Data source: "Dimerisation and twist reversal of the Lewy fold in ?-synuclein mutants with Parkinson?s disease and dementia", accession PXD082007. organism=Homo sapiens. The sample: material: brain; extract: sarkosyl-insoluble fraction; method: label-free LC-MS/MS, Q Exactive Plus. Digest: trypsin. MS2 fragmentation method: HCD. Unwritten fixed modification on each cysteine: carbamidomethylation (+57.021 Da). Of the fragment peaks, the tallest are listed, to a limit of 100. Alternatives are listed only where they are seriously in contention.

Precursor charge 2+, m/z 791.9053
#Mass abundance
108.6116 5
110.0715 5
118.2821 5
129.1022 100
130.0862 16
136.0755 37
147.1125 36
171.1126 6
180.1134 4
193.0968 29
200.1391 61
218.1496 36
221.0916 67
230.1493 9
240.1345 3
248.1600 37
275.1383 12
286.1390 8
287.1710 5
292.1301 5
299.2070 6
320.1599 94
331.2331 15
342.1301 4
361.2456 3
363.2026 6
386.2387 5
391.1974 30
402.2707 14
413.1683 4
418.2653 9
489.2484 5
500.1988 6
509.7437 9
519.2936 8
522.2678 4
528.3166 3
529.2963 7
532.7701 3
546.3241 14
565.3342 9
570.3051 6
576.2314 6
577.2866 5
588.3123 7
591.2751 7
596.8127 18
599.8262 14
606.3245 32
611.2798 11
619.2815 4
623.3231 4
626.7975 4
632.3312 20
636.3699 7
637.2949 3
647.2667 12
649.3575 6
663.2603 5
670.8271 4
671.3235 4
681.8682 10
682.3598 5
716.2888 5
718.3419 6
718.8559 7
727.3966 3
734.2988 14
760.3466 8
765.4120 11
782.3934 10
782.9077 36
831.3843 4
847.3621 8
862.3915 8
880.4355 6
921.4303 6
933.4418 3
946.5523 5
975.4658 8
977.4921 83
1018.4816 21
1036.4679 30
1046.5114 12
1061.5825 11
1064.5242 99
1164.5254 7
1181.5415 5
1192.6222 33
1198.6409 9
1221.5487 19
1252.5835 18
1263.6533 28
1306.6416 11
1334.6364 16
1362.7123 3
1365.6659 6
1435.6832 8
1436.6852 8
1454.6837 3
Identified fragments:
| m/z | ion |
|---|---|
| 147.1125 | y1 +K |
| 218.1496 | y2 +A |
| 331.2331 | y3 +I |
| 402.2707 | y4 +A |
| 565.3342 | y5 +Y |
| 636.3699 | y6 +A |
| 765.4120 | y7 +E |
| 880.4355 | y8 +D |
| 977.4921 | y9 +P |
| 489.2484 | y9²⁺ |
| 1064.5242 | y10 +S |
| 532.7701 | y10²⁺ |
| 1192.6222 | y11 +K |
| 596.8127 | y11²⁺ |
| 1263.6533 | y12 +A |
| 632.3312 | y12²⁺ |
| 1362.7123 | y13 +V |
| 681.8682 | y13²⁺ |
| 221.0916 | b2 +GY |
| 320.1599 | b3 +V |
| 391.1974 | b4 +A |
| 519.2936 | b5 +K |
| 606.3245 | b6 +S |
| 1018.4816 | b10 |
| 509.7437 | b10²⁺ |
| 1181.5415 | b11 +Y |
| 591.2751 | b11²⁺ |
| 1252.5835 | b12 +A |
| 626.7975 | b12²⁺ |
| 1365.6659 | b13 +I |
| 718.8559 | b14²⁺ +A |
| 129.1022 | y1-H2O |
| 130.0862 | y1-NH3 |
| 200.1391 | y2-H2O |
| 1046.5114 | y10-H2O |
| 623.3231 | y12-H2O²⁺ |
| 588.3123 | b6-H2O |
| 1164.5254 | b11-NH3 |
| 193.0968 | a2 |
| 363.2026 | a4 |
| 782.9077 | precursor-H2O²⁺ |
| 171.1126 | int(VA) |
| 287.1710 | int(AKS) |
| 299.2070 | int(VAK) |
| 342.1301 | int(PDE) |
| 386.2387 | int(VAKS) |
| 413.1683 | int(PDEA) |
| 576.2314 | int(PDEAY) |
| 647.2667 | int(PDEAYA) |
| 136.0755 | immonium Y |
Matches:
  GYVAKSPDEAYAIAK (confidence 99%)
PTMs: none | Elemental formula: C72H111N17O23 | Monoisotopic mass: 1581.8039 Da | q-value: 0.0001 | Source protein: Succinate--CoA ligase [ADP-forming] subunit beta, mitochondrial (SUCLA2, Q9P2R7) | Position in protein: 74-88 | Organism: Homo sapiens | Precursor neutral mass: 1581.796 Da